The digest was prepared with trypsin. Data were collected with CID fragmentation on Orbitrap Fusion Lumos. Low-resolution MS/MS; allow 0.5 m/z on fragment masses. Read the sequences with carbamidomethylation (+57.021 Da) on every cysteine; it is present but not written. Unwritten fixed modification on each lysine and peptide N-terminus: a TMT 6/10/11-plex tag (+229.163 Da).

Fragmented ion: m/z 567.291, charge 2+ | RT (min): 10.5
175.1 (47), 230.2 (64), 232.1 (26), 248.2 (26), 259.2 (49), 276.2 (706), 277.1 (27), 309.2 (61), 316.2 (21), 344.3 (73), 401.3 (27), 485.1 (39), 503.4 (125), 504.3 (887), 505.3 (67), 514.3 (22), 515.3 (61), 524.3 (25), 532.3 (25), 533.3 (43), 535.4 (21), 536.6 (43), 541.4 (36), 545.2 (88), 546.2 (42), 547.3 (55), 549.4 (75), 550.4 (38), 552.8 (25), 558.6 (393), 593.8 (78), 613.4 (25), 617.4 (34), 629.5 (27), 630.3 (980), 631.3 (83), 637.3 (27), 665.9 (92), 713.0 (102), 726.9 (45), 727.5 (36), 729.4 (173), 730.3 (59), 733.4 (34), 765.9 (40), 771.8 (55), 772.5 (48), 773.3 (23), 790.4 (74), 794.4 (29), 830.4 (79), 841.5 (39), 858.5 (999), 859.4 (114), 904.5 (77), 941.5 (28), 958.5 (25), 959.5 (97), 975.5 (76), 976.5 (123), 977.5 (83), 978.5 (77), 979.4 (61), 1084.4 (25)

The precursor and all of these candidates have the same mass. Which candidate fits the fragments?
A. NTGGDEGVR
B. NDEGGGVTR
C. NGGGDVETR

It is C, NGGGDVETR. Matching b and y ions: 6 for A, 7 for B and 12 for C.

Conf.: 99%
What each peak is:
- y1, 175.1
- y2, 276.2
- y4, 504.3
- y7, 733.4
- y8, 790.4
- b1, 344.3
- b2, 401.3
- b4, 515.3
- b5, 630.3
- b6, 729.4
- b7, 858.5
- b8, 959.5
- y2-NH3, 259.2
- b5-NH3, 613.4
- b7-NH3, 841.5
- b8-H2O, 941.5
- a1, 316.2
- a7, 830.4
- precursor-H2O^2, 558.6
- y4 13C, 505.3
- b5 13C, 631.3
- b6 13C, 730.3
- b7 13C, 859.4